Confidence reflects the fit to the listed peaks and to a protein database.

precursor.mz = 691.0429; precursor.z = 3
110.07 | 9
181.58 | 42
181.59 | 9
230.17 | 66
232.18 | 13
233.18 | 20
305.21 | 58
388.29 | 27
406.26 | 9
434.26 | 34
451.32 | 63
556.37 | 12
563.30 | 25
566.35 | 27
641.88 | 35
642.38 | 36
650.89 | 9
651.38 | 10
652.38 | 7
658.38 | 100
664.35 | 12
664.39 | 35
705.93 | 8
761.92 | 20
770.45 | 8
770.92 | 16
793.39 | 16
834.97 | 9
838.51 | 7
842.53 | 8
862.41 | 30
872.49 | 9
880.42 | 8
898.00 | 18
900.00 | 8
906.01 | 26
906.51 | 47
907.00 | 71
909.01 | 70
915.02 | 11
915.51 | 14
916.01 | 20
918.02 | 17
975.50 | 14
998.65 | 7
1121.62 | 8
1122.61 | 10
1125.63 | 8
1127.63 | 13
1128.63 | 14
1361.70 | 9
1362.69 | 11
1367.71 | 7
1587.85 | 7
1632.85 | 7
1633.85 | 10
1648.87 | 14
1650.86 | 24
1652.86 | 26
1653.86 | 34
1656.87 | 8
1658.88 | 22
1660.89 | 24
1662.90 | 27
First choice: (+304.21)-EETES(+79.97)IK(+304.21)DK(+304.21) (99%)
Precursor mass error: +0.1 ppm
Explained intensity: 32%
Source protein: Circumsporozoite protein (PF3D7_0220000, O96275)
Taxon: Plasmodium falciparum
Peaks accounted for: 451.32 y1 | 566.35 y2 | 998.65 y3 | 556.37 y4^2 | 434.26 b1 | 563.30 b2 | 664.35 b3 | 793.39 b4 | 705.93 y7-H3PO4^2 | 770.45 y8-H3PO4^2 | 862.41 b5-H3PO4 | 975.50 b6-H3PO4 | 761.92 b8-H3PO4^2 | 406.26 a1 | 658.38 parent-H3PO4^3 | 305.21 cleaved tag

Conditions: The sample analysed here came from Plasmodium falciparum 3D7. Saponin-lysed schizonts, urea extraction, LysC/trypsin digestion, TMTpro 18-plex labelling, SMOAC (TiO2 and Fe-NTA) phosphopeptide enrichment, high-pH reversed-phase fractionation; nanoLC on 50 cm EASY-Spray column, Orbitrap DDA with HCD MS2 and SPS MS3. The sample: strain: 3D7; material: schizonts; treatment: compound 2 for 2 h then washout for 15 min; extract: phosphopeptides (SMOAC TiO2 and Fe-NTA), high pH reversed-phase fraction; tmt mix: PKG-GFP control, pkg T695A and pkg T695E lines (rapamycin treated), 3 biological x 2 technical replicates; fraction: 4. Digested with trypsin. MS2 spectra: HCD, acquired on Orbitrap Eclipse.